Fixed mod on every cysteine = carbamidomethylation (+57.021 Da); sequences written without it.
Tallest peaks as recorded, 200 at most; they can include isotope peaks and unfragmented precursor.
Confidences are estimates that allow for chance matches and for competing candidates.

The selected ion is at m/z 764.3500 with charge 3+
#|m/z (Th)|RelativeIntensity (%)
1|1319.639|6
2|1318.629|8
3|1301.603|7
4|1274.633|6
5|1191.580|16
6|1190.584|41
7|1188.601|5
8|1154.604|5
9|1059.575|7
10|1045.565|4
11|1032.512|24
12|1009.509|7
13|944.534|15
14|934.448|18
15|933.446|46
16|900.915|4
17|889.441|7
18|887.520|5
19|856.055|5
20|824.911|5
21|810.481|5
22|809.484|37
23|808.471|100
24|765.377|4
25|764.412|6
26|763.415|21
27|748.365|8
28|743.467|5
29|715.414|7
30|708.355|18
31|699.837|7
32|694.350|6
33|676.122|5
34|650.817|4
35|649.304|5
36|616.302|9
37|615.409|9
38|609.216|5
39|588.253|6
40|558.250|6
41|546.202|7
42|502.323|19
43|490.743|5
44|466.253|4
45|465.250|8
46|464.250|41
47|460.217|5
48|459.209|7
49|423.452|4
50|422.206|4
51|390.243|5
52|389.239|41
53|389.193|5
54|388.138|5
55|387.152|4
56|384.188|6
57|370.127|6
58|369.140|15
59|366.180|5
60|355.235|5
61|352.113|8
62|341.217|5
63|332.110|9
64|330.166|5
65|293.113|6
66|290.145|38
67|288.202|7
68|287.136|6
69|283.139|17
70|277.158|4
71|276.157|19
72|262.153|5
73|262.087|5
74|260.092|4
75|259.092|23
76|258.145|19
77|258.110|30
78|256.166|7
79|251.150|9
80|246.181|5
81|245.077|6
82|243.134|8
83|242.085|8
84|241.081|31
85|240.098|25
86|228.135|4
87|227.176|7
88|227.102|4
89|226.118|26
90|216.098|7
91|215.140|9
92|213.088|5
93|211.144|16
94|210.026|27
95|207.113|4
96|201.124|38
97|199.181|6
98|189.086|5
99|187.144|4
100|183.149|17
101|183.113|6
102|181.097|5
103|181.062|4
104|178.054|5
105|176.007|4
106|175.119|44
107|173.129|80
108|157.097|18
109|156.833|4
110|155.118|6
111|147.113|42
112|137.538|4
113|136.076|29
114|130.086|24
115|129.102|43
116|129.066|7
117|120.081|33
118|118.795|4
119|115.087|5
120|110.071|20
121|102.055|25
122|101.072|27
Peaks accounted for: 147.113: y_1 | 276.157: y_2 | 389.239: y_3 | 502.323: y_4 | 615.409: y_5 | 743.467: y_6 | 887.520: y_8 | 944.534: y_9 | 1059.575: y_10 | 1188.601: y_11 | 201.124: b_2 | 330.166: b_3 | 459.209: b_4 | 588.253: b_5 | 129.102: y_1-H2O | 130.086: y_1-NH3 | 258.145: y_2-H2O | 650.817: y_12-NH3++ | 183.113: b_2-H2O | 173.129: a_2 | 355.235: int. QLI | 369.140: int. EEQ-H2O | 370.127: int. EEE-H2O | 387.152: int. EEQ | 388.138: int. EEE | 101.072: imm(Q) | 102.055: imm(E) | 277.158: y_2 isotope | 390.243: y_3 isotope
Proposed peptide: SIEEEQEQ[Deamidated]EEDGGSQLILEK
Match probability: 0.60
Close rivals: SIEEEQ[Deamidated]EQEEDGGSQLILEK - 0.35
The peaks do not settle the modification site.
Protein: Matrix-remodeling-associated protein 5 (MXRA5, Q9NR99)
Location: 291-310
Organism: Homo sapiens

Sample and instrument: Taxon: Homo sapiens. Sample conditions: material: ejaculated spermatozoa. The proteins underwent trypsin digestion. MS2 fragmentation method: HCD.